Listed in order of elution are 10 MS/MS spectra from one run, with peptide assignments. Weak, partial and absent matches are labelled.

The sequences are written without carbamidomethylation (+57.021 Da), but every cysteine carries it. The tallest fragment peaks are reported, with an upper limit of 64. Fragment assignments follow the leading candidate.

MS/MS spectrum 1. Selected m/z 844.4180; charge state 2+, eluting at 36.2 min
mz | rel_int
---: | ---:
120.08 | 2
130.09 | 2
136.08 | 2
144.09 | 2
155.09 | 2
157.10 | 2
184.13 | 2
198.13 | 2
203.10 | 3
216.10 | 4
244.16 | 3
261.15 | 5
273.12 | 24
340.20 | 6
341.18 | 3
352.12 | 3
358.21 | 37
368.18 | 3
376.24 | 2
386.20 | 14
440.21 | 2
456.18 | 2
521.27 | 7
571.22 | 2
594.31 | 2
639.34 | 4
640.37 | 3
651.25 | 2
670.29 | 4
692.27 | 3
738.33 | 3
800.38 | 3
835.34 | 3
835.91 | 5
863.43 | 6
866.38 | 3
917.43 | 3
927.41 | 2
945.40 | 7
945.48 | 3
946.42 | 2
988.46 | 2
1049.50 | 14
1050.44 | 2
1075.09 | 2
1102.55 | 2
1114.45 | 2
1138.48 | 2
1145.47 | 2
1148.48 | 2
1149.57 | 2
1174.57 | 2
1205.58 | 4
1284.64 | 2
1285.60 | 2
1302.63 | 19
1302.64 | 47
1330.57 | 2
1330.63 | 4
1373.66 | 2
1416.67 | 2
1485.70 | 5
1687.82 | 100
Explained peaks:
* 1687.82 = prec
* 358.21 = y4
* 273.12 = b3
* 1302.63 = y14
* 1049.50 = y11
* 386.20 = b4
* 521.27 = y5
* 340.20 = y4-H2O
* 863.43 = y9
* 261.15 = y3
* 835.91 = prec-NH3^2+
* 1330.63 = b14
* 216.10 = b2
* 639.34 = b7
* 1205.58 = y13
* 341.18 = y4-NH3
* 440.21 = internal PGVGE
* 130.09 = y1-NH3
* 136.08 = Imm-Y
* 1149.57 = b13-H2O
* 1284.64 = y14-H2O
* 1285.60 = y14-NH3
Candidate sequences:
#1 TNGLPGVGEGGDLYPGGK, probability 0.99
Mods: none
Explained intensity: 65%
Observed mass: 1686.821 Da

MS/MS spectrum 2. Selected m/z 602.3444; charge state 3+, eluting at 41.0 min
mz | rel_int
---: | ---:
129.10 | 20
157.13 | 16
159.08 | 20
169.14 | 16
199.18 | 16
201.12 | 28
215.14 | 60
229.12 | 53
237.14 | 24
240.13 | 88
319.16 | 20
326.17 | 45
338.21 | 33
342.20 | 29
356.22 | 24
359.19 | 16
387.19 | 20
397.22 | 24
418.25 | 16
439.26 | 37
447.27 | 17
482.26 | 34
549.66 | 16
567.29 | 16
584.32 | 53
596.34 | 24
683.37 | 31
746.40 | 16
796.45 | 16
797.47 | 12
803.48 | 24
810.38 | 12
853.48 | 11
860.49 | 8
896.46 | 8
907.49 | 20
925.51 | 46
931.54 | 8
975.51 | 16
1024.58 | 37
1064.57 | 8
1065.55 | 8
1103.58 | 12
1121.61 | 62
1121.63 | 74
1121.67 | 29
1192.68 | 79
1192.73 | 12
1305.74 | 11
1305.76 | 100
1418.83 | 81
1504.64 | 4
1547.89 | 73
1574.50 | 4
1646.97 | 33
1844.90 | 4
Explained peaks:
* 1305.76 = y12
* 240.13 = b3-H2O
* 1418.83 = y13
* 1192.68 = y11
* 1121.63 = y10
* 1547.89 = y14
* 229.12 = internal VE
* 584.32 = y5
* 925.51 = y8
* 326.17 = internal PVE
* 1024.58 = y9
* 439.26 = internal PVEL
* 482.26 = b5-H2O
* 1646.97 = y15
* 683.37 = y6
* 342.20 = y6^2+
* 237.14 = internal VH
* 596.34 = prec-H2O^3+
* 129.10 = y1-H2O
* 319.16 = y3
* 387.19 = b4
* 907.49 = y8-H2O
* 567.29 = y5-NH3
* 549.66 = y15^3+
* 796.45 = y7
Candidate sequences:
#1 GTVEIIAPVELVHKGDK, probability 0.99
Mods: none
Explained intensity: 66%
Observed mass: 1804.011 Da

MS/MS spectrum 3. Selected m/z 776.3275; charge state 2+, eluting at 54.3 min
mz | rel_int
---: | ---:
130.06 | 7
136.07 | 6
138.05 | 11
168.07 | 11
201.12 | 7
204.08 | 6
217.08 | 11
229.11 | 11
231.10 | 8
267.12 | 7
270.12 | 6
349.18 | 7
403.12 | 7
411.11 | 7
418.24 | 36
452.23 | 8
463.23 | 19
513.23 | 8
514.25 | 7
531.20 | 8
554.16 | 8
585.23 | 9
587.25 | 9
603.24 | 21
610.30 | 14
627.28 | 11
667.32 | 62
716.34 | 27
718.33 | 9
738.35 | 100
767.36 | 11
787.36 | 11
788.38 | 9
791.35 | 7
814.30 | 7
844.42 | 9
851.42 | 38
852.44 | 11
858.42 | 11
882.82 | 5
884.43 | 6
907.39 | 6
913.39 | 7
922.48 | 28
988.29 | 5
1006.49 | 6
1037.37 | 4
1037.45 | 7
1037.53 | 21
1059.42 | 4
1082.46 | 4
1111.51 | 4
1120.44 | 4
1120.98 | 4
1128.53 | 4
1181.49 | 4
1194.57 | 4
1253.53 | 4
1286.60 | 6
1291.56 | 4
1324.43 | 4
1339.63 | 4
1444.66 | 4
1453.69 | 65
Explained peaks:
* 738.35 = y7
* 667.32 = y6
* 851.42 = y8
* 922.48 = y9
* 716.34 = b7-H3PO4
* 603.24 = b6-H3PO4
* 463.23 = y4
* 610.30 = y5
* 627.28 = y12-H3PO4^2+
* 787.36 = b8-H3PO4
* 814.30 = b7
* 349.18 = y3
* 1253.53 = y12-H3PO4
Candidate sequences:
#1 SLS(ph)M(ox)DALAGFNSSR, probability 0.55
#2 S(ph)LSM(ox)DALAGFNSSR, probability 0.40
The site of the modification is ambiguous.
Observed mass: 1550.640 Da

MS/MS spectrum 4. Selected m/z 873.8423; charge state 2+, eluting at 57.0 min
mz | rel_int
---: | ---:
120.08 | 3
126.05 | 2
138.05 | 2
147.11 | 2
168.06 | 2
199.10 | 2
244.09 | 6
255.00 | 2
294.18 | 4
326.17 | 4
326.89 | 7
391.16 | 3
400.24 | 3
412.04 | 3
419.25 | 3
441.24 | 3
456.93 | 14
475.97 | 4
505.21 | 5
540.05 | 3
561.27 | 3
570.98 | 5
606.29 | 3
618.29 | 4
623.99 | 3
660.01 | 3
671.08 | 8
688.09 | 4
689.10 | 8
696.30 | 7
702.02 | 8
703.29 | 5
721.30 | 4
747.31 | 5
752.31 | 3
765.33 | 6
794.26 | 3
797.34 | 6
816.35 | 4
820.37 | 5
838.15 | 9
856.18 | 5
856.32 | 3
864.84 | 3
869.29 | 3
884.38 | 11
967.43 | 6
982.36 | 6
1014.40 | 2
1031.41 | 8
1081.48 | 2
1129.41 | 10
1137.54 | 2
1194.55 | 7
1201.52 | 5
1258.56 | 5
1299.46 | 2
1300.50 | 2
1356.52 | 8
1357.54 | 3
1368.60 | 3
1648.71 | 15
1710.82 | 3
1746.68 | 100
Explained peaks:
* 1746.68 = prec
* 884.38 = y8-H3PO4
* 1129.41 = y9
* 1356.52 = y12
* 1031.41 = y9-H3PO4
* 696.30 = y6-H3PO4
* 244.09 = b3
* 982.36 = y8
* 797.34 = y7-H3PO4
* 765.33 = b8
* 747.31 = b8-H2O
* 505.21 = b6
* 1258.56 = y12-H3PO4
* 1201.52 = y11-H3PO4
* 294.18 = y2
* 618.29 = b7
* 864.84 = prec-H2O^2+
* 120.08 = Imm-F
* 391.16 = b4
* 752.31 = y13^2+
* 147.11 = y1
Candidate sequences:
#1 DAGFGGLM(ox)STAS(ph)DM(ox)FK, probability 0.90
#2 DAGFGGLM(ox)ST(ph)ASDM(ox)FK, probability 0.05
The site of the modification is ambiguous.
Mods: oxidation on M8, phosphorylation on S12 and oxidation on M14
Explained intensity: 53%
Observed mass: 1745.670 Da

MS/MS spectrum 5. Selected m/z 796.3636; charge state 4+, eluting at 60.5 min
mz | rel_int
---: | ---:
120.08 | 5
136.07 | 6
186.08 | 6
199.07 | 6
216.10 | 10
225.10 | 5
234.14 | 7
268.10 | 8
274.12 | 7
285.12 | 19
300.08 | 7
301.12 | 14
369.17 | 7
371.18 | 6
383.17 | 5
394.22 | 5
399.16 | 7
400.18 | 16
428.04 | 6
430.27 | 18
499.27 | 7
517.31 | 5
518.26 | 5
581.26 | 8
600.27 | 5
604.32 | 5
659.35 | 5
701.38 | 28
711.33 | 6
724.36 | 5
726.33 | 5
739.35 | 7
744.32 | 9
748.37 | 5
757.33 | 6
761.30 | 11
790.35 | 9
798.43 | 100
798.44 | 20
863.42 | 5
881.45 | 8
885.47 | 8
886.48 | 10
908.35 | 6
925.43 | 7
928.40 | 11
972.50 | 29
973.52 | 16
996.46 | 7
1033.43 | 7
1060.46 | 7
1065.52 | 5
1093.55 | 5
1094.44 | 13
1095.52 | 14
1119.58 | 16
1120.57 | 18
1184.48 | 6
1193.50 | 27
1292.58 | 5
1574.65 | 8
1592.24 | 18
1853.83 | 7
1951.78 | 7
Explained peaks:
* 972.50 = y10
* 701.38 = y7
* 798.44 = y8
* 285.12 = b3-H3PO4
* 430.27 = y4
* 1120.57 = y21^2+
* 1119.58 = y11
* 216.10 = b2
* 885.47 = y9
* 234.14 = y2
* 1184.48 = b24-NH3^2+
* 199.07 = b2-NH3
* 604.32 = y6
* 120.08 = Imm-F
Candidate sequences:
#1 SQS(ph)FGGGGGGATVHSHAFNNLFSSPPSSPVSK, probability 0.75
#2 SQSFGGGGGGATVHS(ph)HAFNNLFSSPPSSPVSK, probability 0.05
The site of the modification is ambiguous.
Observed mass: 3181.425 Da

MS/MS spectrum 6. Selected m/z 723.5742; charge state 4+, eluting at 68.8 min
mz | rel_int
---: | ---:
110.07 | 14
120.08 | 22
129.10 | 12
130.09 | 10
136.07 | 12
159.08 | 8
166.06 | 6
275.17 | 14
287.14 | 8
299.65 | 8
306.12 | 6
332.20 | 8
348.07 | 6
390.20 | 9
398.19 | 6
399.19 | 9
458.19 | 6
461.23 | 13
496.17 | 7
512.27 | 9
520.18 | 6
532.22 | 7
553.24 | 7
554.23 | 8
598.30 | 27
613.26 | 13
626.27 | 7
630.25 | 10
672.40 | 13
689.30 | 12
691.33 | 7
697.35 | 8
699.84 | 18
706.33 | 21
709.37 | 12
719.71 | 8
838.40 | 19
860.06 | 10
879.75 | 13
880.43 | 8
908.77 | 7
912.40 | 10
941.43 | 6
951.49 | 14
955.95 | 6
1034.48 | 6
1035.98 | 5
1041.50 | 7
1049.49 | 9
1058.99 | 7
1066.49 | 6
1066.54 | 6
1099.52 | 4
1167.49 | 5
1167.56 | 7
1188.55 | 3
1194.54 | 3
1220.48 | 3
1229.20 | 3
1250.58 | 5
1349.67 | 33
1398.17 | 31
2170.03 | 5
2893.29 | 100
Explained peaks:
* 598.30 = y6
* 120.08 = Imm-F
* 110.07 = Imm-H
* 275.17 = y3
* 461.23 = y5
* 130.09 = y1-NH3
* 390.20 = y4
* 299.65 = y6^2+
* 159.08 = b2
* 697.35 = y7
* 1167.56 = y21-H3PO4^2+
* 1167.49 = y11-H2O
Candidate sequences:
#1 ASGEDRPSNFFNRLDSFS(ph)SVHADGAK, probability 0.25
#2 ASGEDRPSNFFNRLDSFSS(ph)VHADGAK, probability 0.25
#3 ASGEDRPSNFFNRLDS(ph)FSSVHADGAK, probability 0.20
#4 ASGEDRPS(ph)NFFNRLDSFSSVHADGAK, probability 0.15
The site of the modification is ambiguous.
Observed mass: 2890.268 Da

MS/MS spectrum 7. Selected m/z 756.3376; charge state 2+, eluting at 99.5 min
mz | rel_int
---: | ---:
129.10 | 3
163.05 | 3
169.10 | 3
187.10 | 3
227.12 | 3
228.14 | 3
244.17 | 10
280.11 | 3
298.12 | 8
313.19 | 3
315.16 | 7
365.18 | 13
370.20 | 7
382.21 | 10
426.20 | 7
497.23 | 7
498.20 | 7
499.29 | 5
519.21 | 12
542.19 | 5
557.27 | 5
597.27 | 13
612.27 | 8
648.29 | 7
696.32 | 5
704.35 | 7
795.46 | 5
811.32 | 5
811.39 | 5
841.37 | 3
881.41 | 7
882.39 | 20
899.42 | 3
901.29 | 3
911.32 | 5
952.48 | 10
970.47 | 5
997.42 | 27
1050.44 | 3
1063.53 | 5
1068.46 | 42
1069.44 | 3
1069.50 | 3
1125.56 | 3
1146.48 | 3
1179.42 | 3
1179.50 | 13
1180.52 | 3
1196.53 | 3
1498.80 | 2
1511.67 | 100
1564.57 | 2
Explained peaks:
* 1511.67 = prec
* 1068.46 = y10
* 997.42 = y9
* 882.39 = y8
* 597.27 = y5
* 1179.50 = y11-NH3
* 244.17 = y2
* 612.27 = b6-H2O
* 497.23 = b5-H2O
* 426.20 = b4-H2O
* 498.20 = y4
* 648.29 = y12^2+
* 970.47 = y10-H3PO4
* 499.29 = y5-H3PO4
* 1050.44 = y10-H2O
* 313.19 = y3-H3PO4
* 1196.53 = y11
Candidate sequences:
#1 ESVQADADVVSS(ph)PK, probability 0.90
#2 ESVQADADVVS(ph)SPK, probability 0.10
The site of the modification is ambiguous.
Mods: phosphorylation on S12
Explained intensity: 61%
Observed mass: 1510.661 Da

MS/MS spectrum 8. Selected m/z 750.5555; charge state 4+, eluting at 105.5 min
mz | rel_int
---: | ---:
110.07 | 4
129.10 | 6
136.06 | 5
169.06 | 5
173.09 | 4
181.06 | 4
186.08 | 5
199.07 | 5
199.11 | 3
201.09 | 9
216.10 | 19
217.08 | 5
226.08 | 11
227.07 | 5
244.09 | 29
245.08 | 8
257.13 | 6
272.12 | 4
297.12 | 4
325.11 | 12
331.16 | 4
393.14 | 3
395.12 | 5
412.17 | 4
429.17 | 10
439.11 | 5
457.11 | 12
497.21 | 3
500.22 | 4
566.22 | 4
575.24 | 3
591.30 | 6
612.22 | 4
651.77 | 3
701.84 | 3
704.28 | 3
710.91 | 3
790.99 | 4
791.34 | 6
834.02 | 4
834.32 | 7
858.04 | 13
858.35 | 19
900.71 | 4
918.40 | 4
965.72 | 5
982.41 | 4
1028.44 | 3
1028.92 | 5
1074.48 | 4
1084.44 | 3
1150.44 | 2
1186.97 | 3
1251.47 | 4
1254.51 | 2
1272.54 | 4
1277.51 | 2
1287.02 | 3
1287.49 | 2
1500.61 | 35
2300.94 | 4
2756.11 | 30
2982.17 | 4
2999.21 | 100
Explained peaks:
* 2999.21 = prec
* 2756.11 = y24
* 244.09 = b2
* 216.10 = a2
* 226.08 = b2-H2O
* 429.17 = b4
* 591.30 = y5
* 257.13 = internal GQA
* 227.07 = b2-NH3
* 834.02 = y21^3+
* 500.22 = b5
* 110.07 = Imm-H
* 272.12 = internal AEA
* 331.16 = internal DSK
* 612.22 = b6-NH3
* 790.99 = y20^3+
* 982.41 = y8
* 1028.44 = y17^2+
* 1084.44 = y18-NH3^2+
* 1150.44 = y19^2+
* 1277.51 = y22-NH3^2+
Candidate sequences:
#1 NEGQAEADEPEHVEEHTDM(ox)EDSKDEL, probability 0.90
Mods: oxidation on M19
Explained intensity: 50%
Observed mass: 2998.193 Da

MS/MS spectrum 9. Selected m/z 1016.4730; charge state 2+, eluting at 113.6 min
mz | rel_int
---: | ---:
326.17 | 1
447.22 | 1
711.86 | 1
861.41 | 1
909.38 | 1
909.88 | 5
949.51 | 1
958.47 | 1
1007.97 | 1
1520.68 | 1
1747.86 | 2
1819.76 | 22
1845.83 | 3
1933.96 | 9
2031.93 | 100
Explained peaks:
* 2031.93 = prec
* 1845.83 = y17
* 1747.86 = y17-H3PO4
* 447.22 = y4
* 1007.97 = prec-NH3^2+
* 1520.68 = y14
* 711.86 = y14-H3PO4^2+
* 949.51 = b9
Candidate sequences:
#1 SVPLDSPPRPS(ph)SADVNGEK, probability 0.30
#2 SVPLDSPPRPSS(ph)ADVNGEK, probability 0.25
The site of the modification is ambiguous.
Observed mass: 2030.931 Da

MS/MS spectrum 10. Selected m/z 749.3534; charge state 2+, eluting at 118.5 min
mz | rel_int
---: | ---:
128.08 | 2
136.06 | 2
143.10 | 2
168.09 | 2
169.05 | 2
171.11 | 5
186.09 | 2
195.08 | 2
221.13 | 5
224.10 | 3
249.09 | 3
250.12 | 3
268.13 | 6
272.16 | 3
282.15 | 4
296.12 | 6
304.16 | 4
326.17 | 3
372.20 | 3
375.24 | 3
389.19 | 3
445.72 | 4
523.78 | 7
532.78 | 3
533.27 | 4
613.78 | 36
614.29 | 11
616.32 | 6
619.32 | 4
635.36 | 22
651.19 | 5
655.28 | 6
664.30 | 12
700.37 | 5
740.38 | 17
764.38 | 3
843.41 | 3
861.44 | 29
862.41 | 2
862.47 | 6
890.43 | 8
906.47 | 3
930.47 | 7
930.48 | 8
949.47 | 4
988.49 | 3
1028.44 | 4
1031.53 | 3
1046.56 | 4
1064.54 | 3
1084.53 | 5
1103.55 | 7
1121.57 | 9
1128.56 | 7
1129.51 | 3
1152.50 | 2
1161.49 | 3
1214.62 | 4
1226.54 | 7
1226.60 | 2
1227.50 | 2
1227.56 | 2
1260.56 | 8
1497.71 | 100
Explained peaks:
* 613.78 = y10^2+
* 861.44 = y7
* 635.36 = y5
* 664.30 = y11^2+
* 1226.54 = y10
* 930.47 = y8-H3PO4
* 1128.56 = y10-H3PO4
* 655.28 = y11-H2O^2+
* 171.11 = b2
* 700.37 = prec-H3PO4^2+
* 1028.44 = y8
* 1031.53 = y9-H3PO4
* 272.16 = b3
* 1129.51 = y9
Candidate sequences:
#1 AVTPTS(ph)PEPYTVR, probability 0.99
Mods: phosphorylation on S6
Explained intensity: 33%
Observed mass: 1496.692 Da

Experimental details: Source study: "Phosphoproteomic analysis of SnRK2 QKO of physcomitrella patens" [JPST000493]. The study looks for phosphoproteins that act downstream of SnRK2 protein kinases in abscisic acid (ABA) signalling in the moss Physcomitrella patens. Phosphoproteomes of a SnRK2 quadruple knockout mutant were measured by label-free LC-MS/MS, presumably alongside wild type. Phosphopeptide analysis by LC-MS/MS on a TripleTOF 5600; identification with Mascot and label-free quantification with Skyline. The digestion used trypsin. The data come from TripleTOF 5600.